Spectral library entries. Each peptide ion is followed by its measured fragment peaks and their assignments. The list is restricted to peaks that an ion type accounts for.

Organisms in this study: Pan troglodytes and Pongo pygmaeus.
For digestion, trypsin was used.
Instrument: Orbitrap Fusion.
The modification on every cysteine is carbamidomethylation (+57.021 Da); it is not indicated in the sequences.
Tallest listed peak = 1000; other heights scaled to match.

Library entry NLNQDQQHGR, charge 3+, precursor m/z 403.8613
982.4477 / 1000 y8
200.1394 / 560 a2
965.4198 / 214 y8-NH3
228.1345 / 164 b2
740.3402 / 134 y6
868.4039 / 122 y7
851.3828 / 119 y7-NH3
369.2010 / 95 y3
232.1396 / 88 y2
625.3182 / 73 y5
425.6979 / 73 y7-H2O²⁺
1095.5282 / 43 y9
1209.5675 / 37 prec
211.1075 / 36 b2-NH3
243.1109 / 34 int(NQ)
497.2570 / 34 y4
304.6499 / 25 y5-NH3²⁺
1078.5044 / 21 y9-NH3
358.1344 / 19 int(NQD)
397.8617 / 13 prec-H2O³⁺
Est. probability: 99%

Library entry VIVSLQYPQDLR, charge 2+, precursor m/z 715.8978
1218.6494 / 1000 y10
1119.5692 / 989 y9
919.4620 / 972 y7
185.1642 / 951 a2
213.1600 / 928 b2
791.4003 / 835 y6
288.2039 / 688 y2
1032.5273 / 313 y8
312.2267 / 226 b3
175.1174 / 201 y1
381.2477 / 194 b4-H2O
201.1242 / 119 int(SL)
399.2612 / 119 b4
300.1943 / 117 int(IVS)
774.3758 / 98 y6-NH3
242.1483 / 95 int(LQ)
428.2521 / 93 int(VSLQ)
1201.6179 / 87 y10-NH3
611.3145 / 83 y5-NH3
494.3292 / 82 b5-H2O
226.1185 / 79 int(PQ)
403.2302 / 75 y3
136.0753 / 72 immonium Y
628.3415 / 60 y5
Est. probability: 99%